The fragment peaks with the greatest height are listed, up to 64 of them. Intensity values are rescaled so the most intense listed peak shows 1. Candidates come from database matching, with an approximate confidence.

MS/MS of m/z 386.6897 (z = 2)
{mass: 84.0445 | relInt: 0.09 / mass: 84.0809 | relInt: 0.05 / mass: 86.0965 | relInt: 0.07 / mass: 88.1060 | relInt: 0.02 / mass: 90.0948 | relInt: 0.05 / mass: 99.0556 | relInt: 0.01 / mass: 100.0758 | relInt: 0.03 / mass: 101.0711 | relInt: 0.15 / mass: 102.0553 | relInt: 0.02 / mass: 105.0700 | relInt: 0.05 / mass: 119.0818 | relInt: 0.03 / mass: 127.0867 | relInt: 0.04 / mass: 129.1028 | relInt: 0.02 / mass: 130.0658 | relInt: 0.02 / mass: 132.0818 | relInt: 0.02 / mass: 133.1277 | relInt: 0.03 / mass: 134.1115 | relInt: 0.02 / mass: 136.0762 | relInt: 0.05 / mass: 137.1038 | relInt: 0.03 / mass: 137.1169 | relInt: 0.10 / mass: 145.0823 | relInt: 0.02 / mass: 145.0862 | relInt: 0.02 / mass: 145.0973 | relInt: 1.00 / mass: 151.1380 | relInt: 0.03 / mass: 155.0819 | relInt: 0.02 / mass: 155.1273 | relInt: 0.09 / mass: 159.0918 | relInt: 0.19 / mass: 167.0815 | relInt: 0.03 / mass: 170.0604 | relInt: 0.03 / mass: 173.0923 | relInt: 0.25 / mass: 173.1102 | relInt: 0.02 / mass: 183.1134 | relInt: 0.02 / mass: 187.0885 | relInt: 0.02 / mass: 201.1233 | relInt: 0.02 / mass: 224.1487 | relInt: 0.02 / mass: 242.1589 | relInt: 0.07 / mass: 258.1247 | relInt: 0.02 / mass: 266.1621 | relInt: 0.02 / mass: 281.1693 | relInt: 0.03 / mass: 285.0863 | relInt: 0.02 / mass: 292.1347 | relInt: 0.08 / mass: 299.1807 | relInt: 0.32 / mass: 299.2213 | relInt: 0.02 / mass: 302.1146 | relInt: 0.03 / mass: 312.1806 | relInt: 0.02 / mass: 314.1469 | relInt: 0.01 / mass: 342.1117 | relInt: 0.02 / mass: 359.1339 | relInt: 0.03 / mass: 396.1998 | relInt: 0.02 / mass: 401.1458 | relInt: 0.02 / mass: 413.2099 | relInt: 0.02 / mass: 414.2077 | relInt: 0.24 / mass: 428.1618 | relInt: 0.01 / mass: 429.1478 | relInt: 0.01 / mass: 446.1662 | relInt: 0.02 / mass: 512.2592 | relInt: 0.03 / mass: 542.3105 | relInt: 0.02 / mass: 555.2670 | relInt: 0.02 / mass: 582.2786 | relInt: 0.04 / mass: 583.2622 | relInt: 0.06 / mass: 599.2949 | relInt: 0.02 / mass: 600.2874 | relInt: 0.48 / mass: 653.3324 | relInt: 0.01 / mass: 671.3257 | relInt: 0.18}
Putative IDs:
- TAWDGSK[+8.0142] [very high]
PTMs: a heavy SILAC label on K7; Calculated monoisotopic mass: 771.3643 Da; Precursor mass error: +0.7 ppm; Matched intensity: 72%; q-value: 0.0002; From protein: Adenylyl cyclase-associated protein 2 (CAP2, P40123); Location: 461-467; Protein's organism: Homo sapiens; Observed mass: 771.365 Da; Order not shown by the fragments: none
Ions assigned: 137.1169 is y1-H2O | 145.0973 is a2 | 155.0819 is b2-H2O | 155.1273 is y1 | 159.0918 is W immonium | 173.0923 is b2 | 224.1487 is y2-H2O | 242.1589 is y2 | 258.1247 is AW internal | 281.1693 is y3-H2O | 292.1347 is y5-NH3++ | 299.1807 is y3 | 302.1146 is WD internal | 359.1339 is WDG internal | 396.1998 is y4-H2O | 414.2077 is y4 | 446.1662 is WDGS internal | 582.2786 is y5-H2O | 583.2622 is y5-NH3 | 600.2874 is y5 | 671.3257 is y6

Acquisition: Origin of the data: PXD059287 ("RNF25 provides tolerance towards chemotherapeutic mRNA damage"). The biological material was derived from Homo sapiens. Sample details: strain: HAP1; material: cells; dose: 5 µM; time: 4 hours; extract: diGly (ubiquitin remnant) peptide enrichment. Proteins were subjected to digestion with trypsin. Fragmentation: HCD; instrument: Q Exactive Plus.